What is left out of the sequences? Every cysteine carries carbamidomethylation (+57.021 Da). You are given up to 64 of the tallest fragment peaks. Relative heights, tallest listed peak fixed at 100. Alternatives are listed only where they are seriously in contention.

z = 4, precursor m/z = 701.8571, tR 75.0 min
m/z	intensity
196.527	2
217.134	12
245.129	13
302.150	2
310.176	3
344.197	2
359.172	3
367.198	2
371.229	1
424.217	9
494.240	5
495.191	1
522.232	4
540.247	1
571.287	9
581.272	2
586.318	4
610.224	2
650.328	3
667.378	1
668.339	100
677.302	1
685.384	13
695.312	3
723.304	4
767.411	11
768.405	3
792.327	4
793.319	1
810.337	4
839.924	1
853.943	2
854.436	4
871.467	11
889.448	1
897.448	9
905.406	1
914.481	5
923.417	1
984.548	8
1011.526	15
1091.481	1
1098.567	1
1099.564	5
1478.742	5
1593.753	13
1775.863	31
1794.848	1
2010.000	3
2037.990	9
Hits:
1) KLEAGSVWIN[+0.9840]NHQDLSPFVPFGGYK (0.65)
2) KLEAGSVWINN[+0.9840]HQDLSPFVPFGGYK (0.20)
3) KLEAGSVWINNHQ[+0.9840]DLSPFVPFGGYK (0.10)
The doubt is over which residue is modified.
Source protein: aldehyde dehydrogenase (NAD(+)) (SMACR_07270, A0A8S8ZUA3)
Residues: 432-456
Organism: Sordaria macrospora
Fragment matches for the leading candidate: 217.134 internal PF-CO, 245.129 internal PF, 302.150 internal PFG, 310.176 y(2)+, 344.197 internal PFV, 359.172 internal PFGG, 367.198 y(3)+, 371.229 b(3)+, 424.217 y(4)+, 495.191 internal N[+0.9840]NHQ, 522.232 internal PFGGY, 571.287 y(5)+, 586.318 b(6)+, 667.378 b(7)-H2O+, 668.339 y(6)+, 685.384 b(7)+, 767.411 y(7)+, 853.943 b(15)++, 854.436 b(8)-NH3+, 871.467 b(8)+, 897.448 b(16)++, 914.481 y(8)+, 984.548 b(9)+, 1011.526 y(9)+, 1098.567 y(10)+, 1099.564 b(10)+, 1478.742 b(13)+, 1593.753 b(14)+, 1775.863 b(16)-H2O+, 2010.000 a(18)+, 2037.990 b(18)+

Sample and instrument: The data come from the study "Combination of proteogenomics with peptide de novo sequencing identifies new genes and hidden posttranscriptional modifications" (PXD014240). The sample material stems from Sordaria macrospora. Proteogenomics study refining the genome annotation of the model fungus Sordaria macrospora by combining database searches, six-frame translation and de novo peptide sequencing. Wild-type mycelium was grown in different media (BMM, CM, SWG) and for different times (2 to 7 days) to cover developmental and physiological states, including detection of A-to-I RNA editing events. Conditions of this sample: strain: R19027 (wild type); genotype: wild type; genome: PRJNA391581; material: mycelium; time: 7 days; medium: BMM liquid medium; method: trypsin digestion, pH 8. Cleaved with trypsin.